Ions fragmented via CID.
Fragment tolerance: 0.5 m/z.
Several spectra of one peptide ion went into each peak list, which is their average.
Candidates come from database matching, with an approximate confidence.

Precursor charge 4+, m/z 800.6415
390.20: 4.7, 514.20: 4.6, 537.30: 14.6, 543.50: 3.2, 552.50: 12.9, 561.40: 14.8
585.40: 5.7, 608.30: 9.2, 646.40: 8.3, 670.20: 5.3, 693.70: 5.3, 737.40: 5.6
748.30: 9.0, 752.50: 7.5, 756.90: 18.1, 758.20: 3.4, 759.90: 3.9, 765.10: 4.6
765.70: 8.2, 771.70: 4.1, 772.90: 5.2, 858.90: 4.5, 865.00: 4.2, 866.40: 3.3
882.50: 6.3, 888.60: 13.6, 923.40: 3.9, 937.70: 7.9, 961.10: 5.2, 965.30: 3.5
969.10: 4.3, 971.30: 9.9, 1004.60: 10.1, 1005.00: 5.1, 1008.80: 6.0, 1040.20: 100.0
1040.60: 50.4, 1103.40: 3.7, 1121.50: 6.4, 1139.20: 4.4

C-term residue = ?
Arginine [R].

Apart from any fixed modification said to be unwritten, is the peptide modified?
No, nothing to report.

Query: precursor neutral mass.
From (m/z − 1.00728) × 4 we get 3198.537 Da.

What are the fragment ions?
y3 (390.20); y4 (537.30); y5 (608.30); y6 (737.40); y7 (866.40); y8 (923.40); y10 (1121.50); y10++ (561.40); y20+++ (765.70); b17++ (969.10); b17+++ (646.40); b19++ (1040.20); b27+++ (971.30); b25+++ or b9-NH3 (888.60); b10 or b18++ (1004.60)

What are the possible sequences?
SAPGNHELVVDYYQILHAAPTGEEAFTNR (confidence 99%)

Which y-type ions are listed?
y3, y4, y5, y6, y7, y8, y10 and y20.

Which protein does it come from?
Probable asparagine--tRNA ligase, cytoplasmic (nrs1, O94567), residues 210 to 238.

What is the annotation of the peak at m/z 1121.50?
The m/z 1121.50 peak is y10, meaning the last 10 residues (PTGEEAFTNR), charge 1+.

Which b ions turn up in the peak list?
b17, b19 and b27.